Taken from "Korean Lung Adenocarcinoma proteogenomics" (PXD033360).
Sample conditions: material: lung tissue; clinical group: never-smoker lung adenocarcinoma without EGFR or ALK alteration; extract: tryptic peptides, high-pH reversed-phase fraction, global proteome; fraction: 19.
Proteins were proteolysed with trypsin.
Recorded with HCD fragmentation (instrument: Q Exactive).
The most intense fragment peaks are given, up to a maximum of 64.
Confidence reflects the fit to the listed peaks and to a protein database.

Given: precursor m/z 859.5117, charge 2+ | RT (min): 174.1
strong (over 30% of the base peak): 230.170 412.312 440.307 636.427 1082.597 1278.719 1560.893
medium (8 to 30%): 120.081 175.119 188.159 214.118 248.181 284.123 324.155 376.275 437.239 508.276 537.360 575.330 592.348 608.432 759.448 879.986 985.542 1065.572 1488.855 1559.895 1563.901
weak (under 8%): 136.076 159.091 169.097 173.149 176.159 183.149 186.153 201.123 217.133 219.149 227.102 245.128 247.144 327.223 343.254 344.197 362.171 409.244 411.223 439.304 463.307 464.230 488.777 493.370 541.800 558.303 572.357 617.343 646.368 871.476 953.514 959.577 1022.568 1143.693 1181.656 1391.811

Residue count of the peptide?
Residue count: 14.

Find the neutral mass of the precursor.
The calculation (m/z − 1.00728) × 2 returns 1717.009 Da.

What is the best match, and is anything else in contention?
[+229.1629]-PLPVPPELAPFVGR (0.99)

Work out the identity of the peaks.
175.119 y1; 575.330 y5; 646.368 y6; 759.448 y7; 985.542 y9; 1082.597 y10; 541.800 y10 2+; 1181.656 y11; 1278.719 y12; 1391.811 y13; 327.223 b1; 440.307 b2; 537.360 b3; 636.427 b4; 959.577 b7; 1143.693 b9; 558.303 y5-NH3; 1065.572 y10-NH3; 412.312 a2; 608.432 a4; 169.097 internal AP; 217.133 internal PF-CO; 219.149 internal FV-CO; 227.102 internal PE; 245.128 internal PF; 247.144 internal FV; 324.155 internal PPE; 344.197 internal PFV; 411.223 internal PELA; 437.239 internal PPEL; 508.276 internal PPELA; 120.081 immonium F; 230.170 intact tag

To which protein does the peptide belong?
BAR/IMD domain-containing adapter protein 2 (BAIAP2, Q9UQB8), residues 276 to 289.